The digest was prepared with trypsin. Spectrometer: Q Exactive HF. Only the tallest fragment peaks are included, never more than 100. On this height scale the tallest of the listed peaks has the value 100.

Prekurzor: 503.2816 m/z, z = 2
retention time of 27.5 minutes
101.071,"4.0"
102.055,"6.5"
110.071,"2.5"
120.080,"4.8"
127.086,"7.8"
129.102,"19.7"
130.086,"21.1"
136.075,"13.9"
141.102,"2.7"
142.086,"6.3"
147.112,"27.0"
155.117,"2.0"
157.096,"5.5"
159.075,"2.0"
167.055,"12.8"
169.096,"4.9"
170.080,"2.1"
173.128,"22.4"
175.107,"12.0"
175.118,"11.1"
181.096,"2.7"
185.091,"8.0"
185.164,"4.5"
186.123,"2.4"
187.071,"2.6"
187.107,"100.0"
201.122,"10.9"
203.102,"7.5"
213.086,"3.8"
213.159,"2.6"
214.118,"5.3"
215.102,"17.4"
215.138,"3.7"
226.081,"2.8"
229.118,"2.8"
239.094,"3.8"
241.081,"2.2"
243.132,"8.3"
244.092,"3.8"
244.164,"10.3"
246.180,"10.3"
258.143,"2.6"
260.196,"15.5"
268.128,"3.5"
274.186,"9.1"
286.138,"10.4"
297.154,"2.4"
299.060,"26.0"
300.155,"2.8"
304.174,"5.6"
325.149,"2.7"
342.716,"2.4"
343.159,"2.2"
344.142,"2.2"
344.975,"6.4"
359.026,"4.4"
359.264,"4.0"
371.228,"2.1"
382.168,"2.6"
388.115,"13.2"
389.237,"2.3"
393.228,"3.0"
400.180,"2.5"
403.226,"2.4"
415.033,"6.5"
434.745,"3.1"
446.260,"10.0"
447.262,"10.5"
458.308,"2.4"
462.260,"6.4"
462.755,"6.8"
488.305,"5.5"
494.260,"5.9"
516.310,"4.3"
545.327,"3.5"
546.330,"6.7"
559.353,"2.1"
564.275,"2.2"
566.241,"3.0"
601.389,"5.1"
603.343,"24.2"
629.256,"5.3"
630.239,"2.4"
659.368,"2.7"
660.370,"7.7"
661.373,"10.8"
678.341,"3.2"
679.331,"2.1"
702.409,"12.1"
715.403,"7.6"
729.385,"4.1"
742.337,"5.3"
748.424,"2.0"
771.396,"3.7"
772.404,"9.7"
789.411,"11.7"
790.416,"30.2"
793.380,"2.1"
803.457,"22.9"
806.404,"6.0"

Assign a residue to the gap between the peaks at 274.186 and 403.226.
The spacing comes out at 129.040. That corresponds to glutamate (E), residue mass 129.043.

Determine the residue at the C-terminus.
R, that is, arginine.

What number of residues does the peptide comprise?
9 residues in total.

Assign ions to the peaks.
102.055,imm E
175.107,a2+
175.118,y1+
185.091,b2-H2O+
203.102,b2+
274.186,y2+
286.138,b3-H2O+
393.228,y7-H2O++
403.226,y3+
516.310,y4+
702.409,y6+
803.457,y7+

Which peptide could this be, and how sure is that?
- TTTVSIEVR - confident, 99%
Apparently also in the isolation window: DVENVGELK [z=2] - y1+ 147.112, b2+ 215.102, y2+ 260.196, b3+ 344.142, y3+ 389.237, y4+ 446.260, y5+ 545.327, y6+ 659.368